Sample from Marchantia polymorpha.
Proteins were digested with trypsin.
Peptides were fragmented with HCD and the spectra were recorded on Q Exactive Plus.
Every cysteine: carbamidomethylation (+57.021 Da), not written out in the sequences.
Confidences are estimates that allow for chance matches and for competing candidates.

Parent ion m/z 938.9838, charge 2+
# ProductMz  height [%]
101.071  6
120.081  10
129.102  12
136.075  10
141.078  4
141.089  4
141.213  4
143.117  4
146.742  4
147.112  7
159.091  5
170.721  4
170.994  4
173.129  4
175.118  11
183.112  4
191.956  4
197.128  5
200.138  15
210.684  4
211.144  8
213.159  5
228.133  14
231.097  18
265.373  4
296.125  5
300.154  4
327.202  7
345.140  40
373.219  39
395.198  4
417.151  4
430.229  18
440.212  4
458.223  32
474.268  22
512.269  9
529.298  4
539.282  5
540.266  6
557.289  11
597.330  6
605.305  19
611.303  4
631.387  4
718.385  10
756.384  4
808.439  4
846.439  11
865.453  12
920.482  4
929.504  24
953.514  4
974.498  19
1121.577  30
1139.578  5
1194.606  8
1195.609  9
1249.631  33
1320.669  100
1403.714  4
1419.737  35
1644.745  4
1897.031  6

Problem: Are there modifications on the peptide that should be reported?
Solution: No, none.

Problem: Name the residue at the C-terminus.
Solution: That is arginine (R).

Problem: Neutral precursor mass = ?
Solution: The neutral mass is 1875.953 Da, from (m/z − 1.00728) × 2.

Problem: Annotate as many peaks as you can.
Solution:
175.118 → y1 +R
373.219 → y3 +PT
474.268 → y4 +T
605.305 → y5 +M
718.385 → y6 +L
846.439 → y7 +Q
974.498 → y8 +Q
1121.577 → y9 +F
1249.631 → y10 +Q
1320.669 → y11 +A
1419.737 → y12 +V
231.097 → b2 +TE
345.140 → b3 +N
458.223 → b4 +L
557.289 → b5 +V
756.384 → b7 +AQ
1403.714 → b12
440.212 → b4-H2O
539.282 → b5-H2O
540.266 → b5-NH3
611.303 → b6-NH3
430.229 → a4
529.298 → a5
200.138 → int NL-CO
213.159 → int LV
228.133 → int NL
300.154 → int TPT
327.202 → int NLV
101.071 → Q immonium
120.081 → F immonium

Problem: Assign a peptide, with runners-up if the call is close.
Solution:
1) TENLVAQFQQLMTPTR (99%)

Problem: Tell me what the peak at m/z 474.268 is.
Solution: The identity of the m/z 474.268 peak is y4: the last 4 residues (TPTR), charge 1+.

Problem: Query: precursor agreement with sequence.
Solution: Calculated m/z: 938.9829; error: +0.9 ppm.

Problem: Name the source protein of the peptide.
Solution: Ubiquitin-conjugating enzyme E2C-binding protein (AXG93_3036s1390, A0A176W8R7), residues 221 to 236.